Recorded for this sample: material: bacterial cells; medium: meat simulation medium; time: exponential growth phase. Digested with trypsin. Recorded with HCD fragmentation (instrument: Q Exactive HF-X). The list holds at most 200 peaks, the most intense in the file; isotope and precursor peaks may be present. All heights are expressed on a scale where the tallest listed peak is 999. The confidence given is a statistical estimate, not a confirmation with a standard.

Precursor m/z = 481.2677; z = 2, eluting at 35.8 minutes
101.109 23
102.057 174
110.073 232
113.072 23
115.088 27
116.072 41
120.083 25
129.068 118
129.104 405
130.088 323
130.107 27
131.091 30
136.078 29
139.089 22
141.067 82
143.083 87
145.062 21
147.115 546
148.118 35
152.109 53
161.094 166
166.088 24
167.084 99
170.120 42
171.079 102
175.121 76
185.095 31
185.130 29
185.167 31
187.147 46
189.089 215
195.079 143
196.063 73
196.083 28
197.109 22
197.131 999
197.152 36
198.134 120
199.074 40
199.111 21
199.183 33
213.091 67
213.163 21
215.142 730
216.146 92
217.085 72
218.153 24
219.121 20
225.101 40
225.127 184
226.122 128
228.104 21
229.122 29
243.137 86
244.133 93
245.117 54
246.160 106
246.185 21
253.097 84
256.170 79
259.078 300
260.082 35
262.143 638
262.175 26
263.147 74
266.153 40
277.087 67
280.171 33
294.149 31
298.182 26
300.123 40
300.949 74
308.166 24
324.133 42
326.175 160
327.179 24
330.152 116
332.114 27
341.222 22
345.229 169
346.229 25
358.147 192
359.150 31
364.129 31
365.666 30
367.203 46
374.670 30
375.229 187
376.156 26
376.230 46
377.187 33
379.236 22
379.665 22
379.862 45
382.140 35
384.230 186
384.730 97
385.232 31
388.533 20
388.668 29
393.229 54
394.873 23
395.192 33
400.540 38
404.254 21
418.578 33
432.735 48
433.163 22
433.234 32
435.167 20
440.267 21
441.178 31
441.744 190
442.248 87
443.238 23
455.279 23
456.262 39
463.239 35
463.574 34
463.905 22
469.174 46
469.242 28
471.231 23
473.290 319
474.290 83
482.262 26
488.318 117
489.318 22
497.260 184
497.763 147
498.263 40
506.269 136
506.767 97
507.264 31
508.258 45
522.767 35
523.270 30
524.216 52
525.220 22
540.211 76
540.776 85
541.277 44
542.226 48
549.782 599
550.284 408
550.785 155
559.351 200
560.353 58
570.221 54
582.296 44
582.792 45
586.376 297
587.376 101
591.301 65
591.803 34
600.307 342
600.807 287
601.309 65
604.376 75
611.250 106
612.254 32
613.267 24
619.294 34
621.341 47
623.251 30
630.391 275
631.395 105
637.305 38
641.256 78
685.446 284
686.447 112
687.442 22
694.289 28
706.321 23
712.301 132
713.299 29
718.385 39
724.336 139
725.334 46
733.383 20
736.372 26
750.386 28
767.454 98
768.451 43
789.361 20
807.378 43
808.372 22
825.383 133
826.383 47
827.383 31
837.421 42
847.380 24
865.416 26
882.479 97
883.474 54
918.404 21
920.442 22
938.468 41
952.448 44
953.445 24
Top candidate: EM[Oxidation]VLQVAR - very strong, 99%
Precursor error: +15.2 ppm
Intensity explained: 14%
Backbone bonds with an ion: 6 of 7
Observed mass: 960.521 Da
Matched peaks:
* 175.121 = y1
* 246.160 = y2
* 345.229 = y3
* 473.290 = y4
* 586.376 = y5
* 685.446 = y6
* 277.087 = b2
* 376.156 = b3
* 455.279 = y4-H2O
* 456.262 = y4-NH3
* 213.091 = b2-CH4SO
* 259.078 = b2-H2O
* 358.147 = b3-H2O
* 471.231 = b4-H2O
* 102.057 = a1
* 260.082 = b2-H2O isotope
* 346.229 = y3 isotope
* 359.150 = b3-H2O isotope
* 474.290 = y4 isotope
* 587.376 = y5 isotope
* 686.447 = y6 isotope
Probably co-isolated: ELTSEDHAALIDK [z=3] - y1 147.115, b2 243.137, y2 262.143, y3 375.229, y4 488.318, y5 559.351, y6 630.391, y7 767.454, y8 882.479